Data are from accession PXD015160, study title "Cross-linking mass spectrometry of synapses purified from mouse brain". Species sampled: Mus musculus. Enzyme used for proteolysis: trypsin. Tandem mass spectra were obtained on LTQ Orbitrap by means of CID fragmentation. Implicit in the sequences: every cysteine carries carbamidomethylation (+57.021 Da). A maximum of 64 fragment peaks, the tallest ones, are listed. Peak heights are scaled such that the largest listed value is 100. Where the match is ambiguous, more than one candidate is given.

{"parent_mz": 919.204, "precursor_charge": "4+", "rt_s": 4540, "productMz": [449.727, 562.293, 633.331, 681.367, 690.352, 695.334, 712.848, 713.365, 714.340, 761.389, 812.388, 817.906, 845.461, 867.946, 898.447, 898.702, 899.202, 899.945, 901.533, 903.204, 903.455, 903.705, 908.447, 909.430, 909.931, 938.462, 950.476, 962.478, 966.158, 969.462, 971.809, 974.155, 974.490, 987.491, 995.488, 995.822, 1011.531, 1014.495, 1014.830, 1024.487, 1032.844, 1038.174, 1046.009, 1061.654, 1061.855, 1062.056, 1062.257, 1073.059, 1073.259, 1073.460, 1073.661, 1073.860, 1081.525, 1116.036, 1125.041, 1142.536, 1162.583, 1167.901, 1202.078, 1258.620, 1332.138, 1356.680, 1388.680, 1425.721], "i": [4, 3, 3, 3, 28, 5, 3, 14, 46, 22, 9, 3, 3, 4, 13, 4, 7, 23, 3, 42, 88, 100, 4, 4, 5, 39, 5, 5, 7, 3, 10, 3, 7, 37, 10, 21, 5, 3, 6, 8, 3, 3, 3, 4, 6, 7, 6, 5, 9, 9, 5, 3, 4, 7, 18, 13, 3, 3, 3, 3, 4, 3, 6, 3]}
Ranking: {"RLEAEN[Deamidated]GPTPSPGRSPLDSQASPGLM[Oxidation]LHAGAATSQR": 0.80}
Measured neutral mass: 3672.787 Da
Peak assignments:
903.705 precursor-64^4+2i
903.455 precursor-64^4+i
714.340 b6
903.204 precursor-64^4
938.462 b18^2
987.491 y30^3
690.352 y7
899.945 y18^2
761.389 y8
995.822 b29^3+i
1125.041 b22^2
713.365 y14^2
898.447 y9
971.809 b28^3
995.488 b29^3
1116.036 b22-18^2
1061.855 b32^3
1388.680 b27^2
1014.830 b30^3+i
1011.531 y10
1081.525 b21^2
867.946 y18-64^2
1332.138 b26^2
449.727 y9^2
1258.620 b25^2
1046.009 b20^2
1202.078 b24^2
681.367 y14-64^2
1038.174 b31^3
969.462 b9
562.293 y5
1425.721 y14
1014.495 b30^3
633.331 y6